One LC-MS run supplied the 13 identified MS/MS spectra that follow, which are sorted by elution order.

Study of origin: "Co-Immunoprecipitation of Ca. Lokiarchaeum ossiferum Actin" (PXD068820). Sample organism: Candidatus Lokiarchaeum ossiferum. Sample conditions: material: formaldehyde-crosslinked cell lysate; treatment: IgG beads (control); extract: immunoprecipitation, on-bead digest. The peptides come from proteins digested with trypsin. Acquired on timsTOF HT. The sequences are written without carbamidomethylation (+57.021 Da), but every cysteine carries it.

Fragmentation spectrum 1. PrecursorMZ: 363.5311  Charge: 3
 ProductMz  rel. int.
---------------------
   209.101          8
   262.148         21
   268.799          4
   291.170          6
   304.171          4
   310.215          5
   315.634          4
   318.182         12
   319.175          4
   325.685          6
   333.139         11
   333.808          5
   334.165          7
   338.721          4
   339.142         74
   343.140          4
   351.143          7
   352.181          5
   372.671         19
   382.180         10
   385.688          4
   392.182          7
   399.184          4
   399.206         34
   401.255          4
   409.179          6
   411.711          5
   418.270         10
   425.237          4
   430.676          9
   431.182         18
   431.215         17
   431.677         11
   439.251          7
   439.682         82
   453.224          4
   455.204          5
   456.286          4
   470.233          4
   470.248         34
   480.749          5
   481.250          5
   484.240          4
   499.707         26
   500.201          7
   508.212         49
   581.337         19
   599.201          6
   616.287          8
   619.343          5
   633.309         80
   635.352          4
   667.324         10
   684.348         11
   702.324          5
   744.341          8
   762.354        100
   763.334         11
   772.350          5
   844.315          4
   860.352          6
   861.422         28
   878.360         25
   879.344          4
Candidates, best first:
* KVVEYAHSR (firm)
Share of listed intensity explained: 43% | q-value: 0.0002 | Organism: Candidatus Lokiarchaeum | Measured neutral mass: 1087.571 Da
Labelled peaks:
762.354,y6+
633.309,y5+
399.206,y3+
470.248,y4+
861.422,y7+
262.148,y2+
372.671,y6-H2O++
431.215,y7++
382.180,y3-NH3+
744.341,y6-H2O+
616.287,y5-NH3+
392.182,internal VEY
439.251,b4-NH3+
619.343,b5+
481.250,y8++ 13C
310.215,b3-NH3+
480.749,y8++
456.286,b4+
453.224,y4-NH3+

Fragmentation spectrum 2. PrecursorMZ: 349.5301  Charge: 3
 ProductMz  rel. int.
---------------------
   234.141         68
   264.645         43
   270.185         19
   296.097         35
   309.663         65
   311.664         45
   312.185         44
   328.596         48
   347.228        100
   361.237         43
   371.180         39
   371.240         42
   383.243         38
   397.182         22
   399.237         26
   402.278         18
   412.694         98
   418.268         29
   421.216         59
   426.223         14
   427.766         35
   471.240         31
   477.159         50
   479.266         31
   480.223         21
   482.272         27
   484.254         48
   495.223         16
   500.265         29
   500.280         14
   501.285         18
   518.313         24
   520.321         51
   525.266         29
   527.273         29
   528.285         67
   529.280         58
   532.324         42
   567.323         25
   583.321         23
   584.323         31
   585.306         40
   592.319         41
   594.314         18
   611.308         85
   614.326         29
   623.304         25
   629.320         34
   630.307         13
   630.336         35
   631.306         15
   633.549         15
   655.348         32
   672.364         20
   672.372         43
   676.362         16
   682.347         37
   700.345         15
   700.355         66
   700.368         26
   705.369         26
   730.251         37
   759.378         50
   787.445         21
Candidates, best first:
* LREETAISK (good)
Share of listed intensity explained: 29% | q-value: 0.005 | Measured neutral mass: 1045.568 Da
Labelled peaks:
347.228,y3+
611.308,b5-H2O+
234.141,y2+
528.285,b4+
759.378,y7-H2O+
672.372,a6+
264.645,b4++
371.240,a3+
682.347,b6-H2O+
630.336,y6-H2O+
629.320,b5+
418.268,y4+
399.237,b3+
700.368,b6+

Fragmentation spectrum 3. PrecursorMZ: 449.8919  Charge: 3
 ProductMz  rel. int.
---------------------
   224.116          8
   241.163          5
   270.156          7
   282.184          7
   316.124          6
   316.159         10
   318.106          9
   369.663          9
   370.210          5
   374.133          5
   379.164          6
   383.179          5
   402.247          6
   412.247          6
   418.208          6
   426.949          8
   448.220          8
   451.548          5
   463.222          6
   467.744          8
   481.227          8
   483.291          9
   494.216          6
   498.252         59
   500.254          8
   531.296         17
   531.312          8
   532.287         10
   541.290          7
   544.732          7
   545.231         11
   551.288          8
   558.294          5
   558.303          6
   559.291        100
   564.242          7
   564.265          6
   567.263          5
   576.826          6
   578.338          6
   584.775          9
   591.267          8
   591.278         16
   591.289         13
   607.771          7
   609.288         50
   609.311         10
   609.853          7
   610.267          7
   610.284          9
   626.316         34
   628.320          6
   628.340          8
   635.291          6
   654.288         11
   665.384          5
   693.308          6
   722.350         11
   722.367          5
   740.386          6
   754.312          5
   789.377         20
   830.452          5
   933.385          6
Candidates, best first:
* KMGELYQSYTK (good)
Share of listed intensity explained: 44% | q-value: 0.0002 | Organism: Candidatus Lokiarchaeum | Measured neutral mass: 1346.654 Da
Labelled peaks:
559.291,b5+
498.252,y4+
609.288,y5-NH3+
626.316,y5+
789.377,y6+
531.296,a5+
722.350,b6+
610.284,y10++
481.227,y4-NH3+

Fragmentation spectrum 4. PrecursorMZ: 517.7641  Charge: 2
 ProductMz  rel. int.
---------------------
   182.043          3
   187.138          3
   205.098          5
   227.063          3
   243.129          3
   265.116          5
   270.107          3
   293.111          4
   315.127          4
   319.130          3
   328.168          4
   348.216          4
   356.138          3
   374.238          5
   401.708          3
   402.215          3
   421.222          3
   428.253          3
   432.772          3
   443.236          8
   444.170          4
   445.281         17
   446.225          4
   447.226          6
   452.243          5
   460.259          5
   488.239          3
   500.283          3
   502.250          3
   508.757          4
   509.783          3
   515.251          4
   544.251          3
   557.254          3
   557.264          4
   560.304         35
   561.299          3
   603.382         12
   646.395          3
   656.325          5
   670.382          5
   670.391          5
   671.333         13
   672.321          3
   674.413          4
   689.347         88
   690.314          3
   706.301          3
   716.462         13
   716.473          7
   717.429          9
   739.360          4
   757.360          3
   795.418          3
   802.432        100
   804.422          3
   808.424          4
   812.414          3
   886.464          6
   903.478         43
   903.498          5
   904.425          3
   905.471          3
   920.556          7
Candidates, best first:
* MTLEDAQVK (firm)
Share of listed intensity explained: 62% | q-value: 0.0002 | Organism: Candidatus Lokiarchaeum | Measured neutral mass: 1033.514 Da
Labelled peaks:
802.432,y7+
689.347,y6+
903.478,y8+
560.304,y5+
445.281,y4+
671.333,y6-H2O+
443.236,y8-H2O++
374.238,y3+
205.098,a2+
452.243,y8++
444.170,internal EDAQ
328.168,b3-H2O+
508.757,prec-H2O++
672.321,y6-NH3+
428.253,y4-NH3+

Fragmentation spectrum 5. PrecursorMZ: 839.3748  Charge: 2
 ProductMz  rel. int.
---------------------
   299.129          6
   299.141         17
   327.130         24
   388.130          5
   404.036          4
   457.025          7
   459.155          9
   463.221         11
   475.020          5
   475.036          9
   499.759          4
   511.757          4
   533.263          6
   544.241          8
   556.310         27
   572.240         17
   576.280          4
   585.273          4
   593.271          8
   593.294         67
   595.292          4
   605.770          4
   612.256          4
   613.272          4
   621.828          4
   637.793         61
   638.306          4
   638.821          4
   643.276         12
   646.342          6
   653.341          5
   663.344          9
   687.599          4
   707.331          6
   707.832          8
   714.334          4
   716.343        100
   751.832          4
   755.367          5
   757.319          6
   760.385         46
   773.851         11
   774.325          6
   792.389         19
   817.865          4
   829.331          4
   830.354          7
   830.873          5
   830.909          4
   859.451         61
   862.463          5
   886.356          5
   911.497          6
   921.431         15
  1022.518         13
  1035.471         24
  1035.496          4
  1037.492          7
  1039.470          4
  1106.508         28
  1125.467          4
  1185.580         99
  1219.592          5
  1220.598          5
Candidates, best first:
* MDPDIANEESINSSR (firm)
Share of listed intensity explained: 34% | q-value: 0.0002 | Organism: Candidatus Lokiarchaeum | Measured neutral mass: 1676.735 Da
Labelled peaks:
716.343,y13++
1106.508,y10+
1035.471,y9+
792.389,y7+
572.240,b5+
921.431,y8+
643.276,b6+
773.851,y14++
463.221,y4+
459.155,b4+
663.344,y6+
707.832,y13-NH3++
544.241,a5+
757.319,b7+
707.331,y13-H2O++
830.873,prec-NH3++
1220.598,y11+ 13C
886.356,b8+
1219.592,y11+

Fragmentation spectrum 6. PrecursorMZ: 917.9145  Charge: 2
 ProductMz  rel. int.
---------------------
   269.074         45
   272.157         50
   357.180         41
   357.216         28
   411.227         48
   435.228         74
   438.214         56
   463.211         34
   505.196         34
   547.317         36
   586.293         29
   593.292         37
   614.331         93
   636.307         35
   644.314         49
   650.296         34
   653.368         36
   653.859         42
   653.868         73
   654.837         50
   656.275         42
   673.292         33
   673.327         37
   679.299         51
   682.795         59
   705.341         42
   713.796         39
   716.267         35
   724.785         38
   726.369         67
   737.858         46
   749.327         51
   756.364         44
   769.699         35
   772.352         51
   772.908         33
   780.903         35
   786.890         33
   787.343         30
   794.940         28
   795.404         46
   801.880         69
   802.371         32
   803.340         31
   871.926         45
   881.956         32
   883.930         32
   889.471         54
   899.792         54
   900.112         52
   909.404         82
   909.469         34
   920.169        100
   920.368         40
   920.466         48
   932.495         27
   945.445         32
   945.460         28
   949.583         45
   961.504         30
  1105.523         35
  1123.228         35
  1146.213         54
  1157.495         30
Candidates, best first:
* ATQHPDSWDASDLYTK (good)
Share of listed intensity explained: 12% | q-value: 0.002 | Organism: Candidatus Lokiarchaeum | Measured neutral mass: 1833.814 Da
Labelled peaks:
909.404,prec-NH3++
726.369,y6+
438.214,b4+
411.227,y3+
656.275,b12++
650.296,b6+

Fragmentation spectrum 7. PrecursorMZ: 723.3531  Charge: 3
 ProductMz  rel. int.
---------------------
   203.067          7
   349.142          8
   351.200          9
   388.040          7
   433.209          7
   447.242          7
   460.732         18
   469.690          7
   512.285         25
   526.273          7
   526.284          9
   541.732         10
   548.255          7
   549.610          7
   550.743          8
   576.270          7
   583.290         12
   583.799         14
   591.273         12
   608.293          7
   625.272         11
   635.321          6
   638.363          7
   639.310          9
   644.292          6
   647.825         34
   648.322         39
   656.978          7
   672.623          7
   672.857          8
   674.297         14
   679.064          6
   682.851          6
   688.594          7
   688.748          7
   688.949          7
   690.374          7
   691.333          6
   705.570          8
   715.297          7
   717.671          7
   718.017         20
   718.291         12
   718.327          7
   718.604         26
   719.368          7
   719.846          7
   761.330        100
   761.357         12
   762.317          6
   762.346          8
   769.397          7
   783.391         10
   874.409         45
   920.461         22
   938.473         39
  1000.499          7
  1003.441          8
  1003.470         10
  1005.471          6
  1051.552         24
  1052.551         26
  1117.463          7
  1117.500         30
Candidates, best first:
* IALHQGSSGSINEISCYGFK (good)
Share of listed intensity explained: 52% | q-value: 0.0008 | Organism: Candidatus Lokiarchaeum | Measured neutral mass: 2167.037 Da
Labelled peaks:
761.330,y6+
874.409,y7+
648.322,b13++ 13C
938.473,b10+
647.825,b13++
1117.500,y9+
1052.551,b11+ 13C
1051.552,b11+
920.461,b10-H2O+
460.732,b10-H2O++
674.297,y5+
639.310,b13-NH3++
351.200,y3+
526.284,b11++
1003.441,y8+
550.743,y9-NH3++
717.671,prec-NH3+++

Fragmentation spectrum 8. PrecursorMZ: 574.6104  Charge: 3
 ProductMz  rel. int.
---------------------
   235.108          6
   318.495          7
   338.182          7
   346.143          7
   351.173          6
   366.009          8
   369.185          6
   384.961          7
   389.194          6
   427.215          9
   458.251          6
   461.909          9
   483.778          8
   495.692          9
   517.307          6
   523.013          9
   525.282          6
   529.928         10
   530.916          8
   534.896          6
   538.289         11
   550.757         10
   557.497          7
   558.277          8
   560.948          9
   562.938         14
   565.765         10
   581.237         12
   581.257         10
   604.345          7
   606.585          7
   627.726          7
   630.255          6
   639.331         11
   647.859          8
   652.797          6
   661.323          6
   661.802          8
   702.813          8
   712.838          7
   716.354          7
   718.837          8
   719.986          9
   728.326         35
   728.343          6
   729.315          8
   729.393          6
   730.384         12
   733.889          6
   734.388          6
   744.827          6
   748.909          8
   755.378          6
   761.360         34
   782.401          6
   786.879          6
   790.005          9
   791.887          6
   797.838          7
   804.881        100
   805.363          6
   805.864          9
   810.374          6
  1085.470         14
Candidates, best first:
* ISSIHVNGWFGDFDK (good)
Share of listed intensity explained: 32% | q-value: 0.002 | Organism: Candidatus Lokiarchaeum | Measured neutral mass: 1720.809 Da
Labelled peaks:
804.881,y14++
728.326,y6+
761.360,y13++
1085.470,y9+
581.257,y5+
338.182,internal SIH
734.388,b7-NH3+

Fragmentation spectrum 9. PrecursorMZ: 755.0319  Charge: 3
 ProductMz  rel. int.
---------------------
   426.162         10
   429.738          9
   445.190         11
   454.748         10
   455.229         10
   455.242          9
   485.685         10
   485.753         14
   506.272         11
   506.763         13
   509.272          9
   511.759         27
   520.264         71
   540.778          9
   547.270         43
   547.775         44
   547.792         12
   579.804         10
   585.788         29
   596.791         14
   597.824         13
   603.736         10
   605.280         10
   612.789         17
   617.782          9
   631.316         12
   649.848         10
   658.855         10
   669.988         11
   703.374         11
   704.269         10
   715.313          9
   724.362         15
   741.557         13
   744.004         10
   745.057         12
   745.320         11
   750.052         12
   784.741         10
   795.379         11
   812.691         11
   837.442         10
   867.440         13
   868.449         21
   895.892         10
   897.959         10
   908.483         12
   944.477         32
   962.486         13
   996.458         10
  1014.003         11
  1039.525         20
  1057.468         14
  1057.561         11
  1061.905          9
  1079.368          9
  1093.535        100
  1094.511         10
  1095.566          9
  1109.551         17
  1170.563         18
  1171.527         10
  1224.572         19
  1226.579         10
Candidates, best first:
* HTKDELIAMMPEYDAMIVR (good)
Share of listed intensity explained: 42% | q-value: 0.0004 | Organism: Candidatus Lokiarchaeum | Measured neutral mass: 2262.074 Da
Labelled peaks:
1093.535,y9+
520.264,b9++
547.775,y9++ 13C
547.270,y9++
585.788,b10++
1039.525,b9+
1224.572,y10+
1170.563,b10+
612.789,y10++
724.362,b6+
867.440,y7+
908.483,b8+
454.748,b8++
837.442,b7+

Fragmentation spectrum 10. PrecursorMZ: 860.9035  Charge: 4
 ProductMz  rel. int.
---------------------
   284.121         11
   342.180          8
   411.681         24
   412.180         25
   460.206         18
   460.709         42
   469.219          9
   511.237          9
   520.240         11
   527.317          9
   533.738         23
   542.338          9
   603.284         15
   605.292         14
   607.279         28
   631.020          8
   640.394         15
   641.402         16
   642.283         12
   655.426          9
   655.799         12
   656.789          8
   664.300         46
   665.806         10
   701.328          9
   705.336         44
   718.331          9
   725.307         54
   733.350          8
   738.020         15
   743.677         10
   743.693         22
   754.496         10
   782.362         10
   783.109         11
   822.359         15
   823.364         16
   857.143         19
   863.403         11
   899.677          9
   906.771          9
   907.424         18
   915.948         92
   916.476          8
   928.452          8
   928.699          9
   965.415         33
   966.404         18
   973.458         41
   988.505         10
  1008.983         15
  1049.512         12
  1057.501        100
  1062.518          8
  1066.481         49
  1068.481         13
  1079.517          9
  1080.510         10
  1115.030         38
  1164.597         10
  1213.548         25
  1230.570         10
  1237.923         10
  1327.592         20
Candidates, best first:
* GQIHCEPPFFNPADPLNFEAGDQALNHYNK (good)
Share of listed intensity explained: 50% | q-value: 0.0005 | Organism: Candidatus Lokiarchaeum | Measured neutral mass: 3439.585 Da
Labelled peaks:
1057.501,y19++
915.948,y16++
725.307,b6+
1066.481,b9+
664.300,b11++
705.336,y19+++
973.458,y17++
607.279,b10++
1213.548,b10+
411.681,b7++
533.738,b9++
1327.592,b11+
460.206,b8++
907.424,y16-NH3++
1008.983,y18++
822.359,b7+
342.180,internal PPF

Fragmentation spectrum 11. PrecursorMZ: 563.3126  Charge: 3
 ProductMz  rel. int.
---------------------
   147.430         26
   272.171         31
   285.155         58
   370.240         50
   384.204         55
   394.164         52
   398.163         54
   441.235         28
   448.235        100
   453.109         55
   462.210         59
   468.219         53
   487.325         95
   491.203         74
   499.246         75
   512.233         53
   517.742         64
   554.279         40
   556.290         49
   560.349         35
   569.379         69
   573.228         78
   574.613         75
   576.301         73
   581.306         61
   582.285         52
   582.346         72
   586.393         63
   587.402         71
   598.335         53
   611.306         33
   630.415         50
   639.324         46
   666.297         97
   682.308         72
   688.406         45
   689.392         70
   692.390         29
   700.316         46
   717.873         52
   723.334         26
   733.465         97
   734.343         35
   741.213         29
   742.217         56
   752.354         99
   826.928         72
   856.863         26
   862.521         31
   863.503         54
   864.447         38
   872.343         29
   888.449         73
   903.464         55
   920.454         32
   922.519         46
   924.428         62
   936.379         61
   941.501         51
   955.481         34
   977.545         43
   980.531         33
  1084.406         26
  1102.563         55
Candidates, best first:
* KNANIGIDEFVNILK (good)
Share of listed intensity explained: 17% | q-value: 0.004 | Organism: Candidatus Lokiarchaeum | Measured neutral mass: 1686.916 Da
Labelled peaks:
733.465,y6+
487.325,y4+
569.379,y5-NH3+
586.393,y5+
581.306,b6-NH3+
1102.563,b10+
598.335,b6+
977.545,y8+
955.481,b9+
862.521,y7+

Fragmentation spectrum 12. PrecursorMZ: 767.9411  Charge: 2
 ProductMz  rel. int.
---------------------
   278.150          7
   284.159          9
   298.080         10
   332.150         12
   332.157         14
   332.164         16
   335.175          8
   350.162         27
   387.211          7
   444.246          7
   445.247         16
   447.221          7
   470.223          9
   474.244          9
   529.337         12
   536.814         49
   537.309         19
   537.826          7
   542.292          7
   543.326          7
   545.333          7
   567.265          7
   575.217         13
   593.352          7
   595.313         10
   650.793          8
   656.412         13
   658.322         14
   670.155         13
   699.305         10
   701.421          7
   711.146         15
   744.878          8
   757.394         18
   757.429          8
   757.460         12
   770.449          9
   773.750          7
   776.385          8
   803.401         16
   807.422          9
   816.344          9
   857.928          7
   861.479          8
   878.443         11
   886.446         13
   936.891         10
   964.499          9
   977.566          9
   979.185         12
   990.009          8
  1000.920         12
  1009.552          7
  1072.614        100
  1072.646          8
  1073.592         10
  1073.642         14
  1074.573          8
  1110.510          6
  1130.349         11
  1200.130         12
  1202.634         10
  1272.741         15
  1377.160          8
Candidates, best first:
* VYSIPAFTIPLASR (good)
Share of listed intensity explained: 31% | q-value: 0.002 | Organism: Candidatus Lokiarchaeum | Measured neutral mass: 1533.868 Da
Labelled peaks:
1072.614,y10+
536.814,y10++
445.247,b4-H2O+
1272.741,y12+
332.157,b3-H2O+
656.412,y6+
757.460,y7+
444.246,y8-NH3++
542.292,b5-H2O+
543.326,y5+
593.352,y11++

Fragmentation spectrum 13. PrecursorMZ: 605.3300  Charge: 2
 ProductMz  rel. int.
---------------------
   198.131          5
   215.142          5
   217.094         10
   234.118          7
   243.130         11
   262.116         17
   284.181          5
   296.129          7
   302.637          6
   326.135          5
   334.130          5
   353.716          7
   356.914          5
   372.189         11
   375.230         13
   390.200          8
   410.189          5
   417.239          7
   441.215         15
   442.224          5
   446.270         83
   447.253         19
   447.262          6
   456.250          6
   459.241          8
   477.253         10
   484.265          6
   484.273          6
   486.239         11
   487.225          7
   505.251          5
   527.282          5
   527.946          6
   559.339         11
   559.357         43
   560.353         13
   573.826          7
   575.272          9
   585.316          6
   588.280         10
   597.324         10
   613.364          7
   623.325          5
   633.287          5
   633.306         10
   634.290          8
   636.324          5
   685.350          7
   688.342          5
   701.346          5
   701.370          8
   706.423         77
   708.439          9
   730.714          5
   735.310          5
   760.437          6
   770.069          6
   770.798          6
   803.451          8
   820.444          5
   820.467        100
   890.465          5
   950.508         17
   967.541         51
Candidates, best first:
* ELFNFIASIR (firm)
Share of listed intensity explained: 61% | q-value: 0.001 | Measured neutral mass: 1208.645 Da
Labelled peaks:
820.467,y7+
446.270,y4+
706.423,y6+
967.541,y8+
559.357,y5+
262.116,internal FN
950.508,y8-NH3+
375.230,y3+
486.239,b4-H2O+
243.130,b2+
372.189,b3-H2O+
633.306,b5-H2O+
803.451,y7-NH3+
390.200,b3+
634.290,b5-NH3+
353.716,y6++
487.225,b4-NH3+
484.273,y8++
215.142,a2+